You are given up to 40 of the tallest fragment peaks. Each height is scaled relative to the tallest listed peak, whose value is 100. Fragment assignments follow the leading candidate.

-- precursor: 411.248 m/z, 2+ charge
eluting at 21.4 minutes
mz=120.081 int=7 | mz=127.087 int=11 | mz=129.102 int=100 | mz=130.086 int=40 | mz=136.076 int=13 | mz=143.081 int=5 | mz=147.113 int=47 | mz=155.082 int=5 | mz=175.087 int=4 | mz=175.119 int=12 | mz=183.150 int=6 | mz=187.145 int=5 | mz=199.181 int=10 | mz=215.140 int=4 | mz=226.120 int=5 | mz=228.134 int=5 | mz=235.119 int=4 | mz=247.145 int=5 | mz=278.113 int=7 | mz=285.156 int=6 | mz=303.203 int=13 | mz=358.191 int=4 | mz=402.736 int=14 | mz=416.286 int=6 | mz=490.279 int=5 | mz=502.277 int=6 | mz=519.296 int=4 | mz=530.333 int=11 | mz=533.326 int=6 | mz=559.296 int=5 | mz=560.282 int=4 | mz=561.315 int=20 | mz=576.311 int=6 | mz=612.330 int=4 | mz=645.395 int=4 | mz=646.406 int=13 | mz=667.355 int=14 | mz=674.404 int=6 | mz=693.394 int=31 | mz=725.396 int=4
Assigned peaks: 147.113 y(1), 303.203 y(3), 530.333 y(5), 693.394 y(6), 519.296 b(4), 576.311 b(5), 129.102 y(1)-H2O, 130.086 y(1)-NH3, 559.296 b(5)-NH3, 402.736 parent-NH3²⁺, 285.156 internal-QVG, 136.076 Y immonium
Leading candidate: KYQVGVK (0.99)
Modifications: none | Monoisotopic mass: 820.4807 Da | Bond coverage: 5 of 6 | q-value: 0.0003 | Order taken from the database: Q3-V4

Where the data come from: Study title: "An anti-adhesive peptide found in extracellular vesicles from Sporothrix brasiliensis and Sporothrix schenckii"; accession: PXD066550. The material is from Sporothrix sp. Protease for the digest: trypsin. Fragmentation: HCD; instrument: Orbitrap Exploris 480.